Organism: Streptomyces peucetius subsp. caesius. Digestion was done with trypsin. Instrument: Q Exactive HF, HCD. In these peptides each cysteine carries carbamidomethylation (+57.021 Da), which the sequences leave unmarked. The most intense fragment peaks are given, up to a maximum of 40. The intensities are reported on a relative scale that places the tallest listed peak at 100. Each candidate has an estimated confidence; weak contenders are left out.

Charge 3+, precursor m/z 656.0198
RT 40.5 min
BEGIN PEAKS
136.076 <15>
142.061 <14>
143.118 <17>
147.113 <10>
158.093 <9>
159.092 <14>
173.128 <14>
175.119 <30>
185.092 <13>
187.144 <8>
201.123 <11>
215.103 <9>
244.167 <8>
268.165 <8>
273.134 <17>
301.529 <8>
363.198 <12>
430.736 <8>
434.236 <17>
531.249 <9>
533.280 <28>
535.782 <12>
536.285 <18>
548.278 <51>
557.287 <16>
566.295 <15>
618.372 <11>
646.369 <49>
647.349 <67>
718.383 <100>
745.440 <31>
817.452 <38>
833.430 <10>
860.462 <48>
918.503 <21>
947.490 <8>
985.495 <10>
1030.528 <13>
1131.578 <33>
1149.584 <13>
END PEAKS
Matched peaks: y1 = 175.119 | y3 = 363.198 | y4 = 434.236 | y5 = 548.278 | y6 = 647.349 | y7 = 718.383 | y8 = 817.452 | y9 = 918.503 | b4 = 533.280 | b5 = 646.369 | b6 = 745.440 | b7 = 860.462 | b7++ = 430.736 | b8 = 947.490 | b10 = 1149.584 | y1-NH3 = 158.093 | y5-NH3 = 531.249 | b9-H2O = 1030.528 | b10-H2O = 1131.578 | b10-H2O++ = 566.295 | a5 = 618.372 | int TV-CO = 173.128 | int TV = 201.123 | int VD = 215.103
Best hit: RFTQLVDSTTVAVNASTR
Chance of being right: 99%
PTMs: none | Molecular formula: C83H140N26O29 | Calculated mass: 1965.0280 Da | Intensity explained: 77% | Taxon: Streptomyces peucetius | Neutral mass: 1965.038 Da | Order taken from the database: R1-Q4, S16-T17